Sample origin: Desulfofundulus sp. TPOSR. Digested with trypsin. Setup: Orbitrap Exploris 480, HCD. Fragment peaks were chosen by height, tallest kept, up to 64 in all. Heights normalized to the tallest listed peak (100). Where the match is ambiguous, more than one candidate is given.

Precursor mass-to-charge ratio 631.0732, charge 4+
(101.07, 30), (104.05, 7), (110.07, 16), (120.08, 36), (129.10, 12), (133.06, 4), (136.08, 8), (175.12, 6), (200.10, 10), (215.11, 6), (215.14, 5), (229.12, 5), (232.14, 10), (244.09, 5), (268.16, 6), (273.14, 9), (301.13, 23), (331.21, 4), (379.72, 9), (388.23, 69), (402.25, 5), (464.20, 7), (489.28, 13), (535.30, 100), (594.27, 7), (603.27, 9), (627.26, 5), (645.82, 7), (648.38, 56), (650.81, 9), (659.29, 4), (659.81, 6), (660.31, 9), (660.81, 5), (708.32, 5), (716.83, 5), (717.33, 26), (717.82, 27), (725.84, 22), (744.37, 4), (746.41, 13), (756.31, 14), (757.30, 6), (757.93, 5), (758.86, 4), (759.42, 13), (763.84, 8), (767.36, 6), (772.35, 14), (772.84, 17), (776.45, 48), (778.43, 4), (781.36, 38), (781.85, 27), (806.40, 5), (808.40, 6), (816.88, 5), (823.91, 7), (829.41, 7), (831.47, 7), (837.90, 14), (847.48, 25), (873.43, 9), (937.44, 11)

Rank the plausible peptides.
1. HYYYEKGYTLDQLAQLFGVGR	confident

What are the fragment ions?
535.30 = y(5), 388.23 = y(4), 648.38 = y(6), 776.45 = y(7), 781.36 = b(12)++, 120.08 = imm. F, 101.07 = imm. Q, 717.82 = b(11)++ M+1, 717.33 = b(11)++, 847.48 = y(8), 301.13 = b(2), 772.84 = b(12)-NH3++, 110.07 = imm. H, 772.35 = b(12)-H2O++, 756.31 = b(5), 837.90 = b(13)++, 759.42 = y(7)-NH3, 937.44 = b(15)++, 232.14 = y(2), 200.10 = AQ internal, 603.27 = b(9)++, 273.14 = a(2), 660.31 = b(10)++ M+1, 650.81 = b(10)-H2O++, 873.43 = b(14)++, 136.08 = imm. Y, 464.20 = b(3), 594.27 = b(9)-H2O++, 175.12 = y(1), 659.81 = b(10)++, 215.11 = y(2)-NH3, 268.16 = y(5)++, 215.14 = TL internal, 627.26 = b(4), 708.32 = b(11)-H2O++, 229.12 = LD internal, 244.09 = DQ internal, 331.21 = y(3)

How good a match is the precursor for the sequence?
Referenced to the computed m/z of 631.0682, the error is +7.9 ppm.